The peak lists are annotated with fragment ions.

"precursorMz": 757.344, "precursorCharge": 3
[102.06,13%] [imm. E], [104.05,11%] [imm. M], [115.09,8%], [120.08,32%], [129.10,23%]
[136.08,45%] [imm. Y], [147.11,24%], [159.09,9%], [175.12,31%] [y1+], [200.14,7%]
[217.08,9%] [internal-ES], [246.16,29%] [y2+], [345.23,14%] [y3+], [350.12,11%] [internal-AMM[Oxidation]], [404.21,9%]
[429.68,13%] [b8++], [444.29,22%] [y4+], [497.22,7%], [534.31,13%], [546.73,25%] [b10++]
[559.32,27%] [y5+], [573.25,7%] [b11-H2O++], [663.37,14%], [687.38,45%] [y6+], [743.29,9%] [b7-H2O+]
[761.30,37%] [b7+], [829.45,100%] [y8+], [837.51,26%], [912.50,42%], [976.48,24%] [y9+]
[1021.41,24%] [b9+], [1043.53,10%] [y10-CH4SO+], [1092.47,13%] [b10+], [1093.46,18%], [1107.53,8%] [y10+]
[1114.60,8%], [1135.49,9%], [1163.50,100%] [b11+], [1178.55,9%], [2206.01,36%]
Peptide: ADRDESSPYAAMM[Oxidation]AAQDVVAR
Match confidence: 98%
Mods: oxidation on M13 | Formula: C92H148N28O35S2 | Calculated monoisotopic mass: 2269.0103 Da | Share of listed intensity explained: 68% | Backbone bonds with an ion: 13 of 20 | Taxon: Trypanosoma brucei | Residues whose order the peaks leave open: A1-S7

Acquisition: The analysed material came from Trypanosoma brucei. Sample conditions: material: cells; time: bloodstream form. enzyme=trypsin. Recorded on Q Exactive. The software merged each recognised isotope cluster into one peak at charge 1.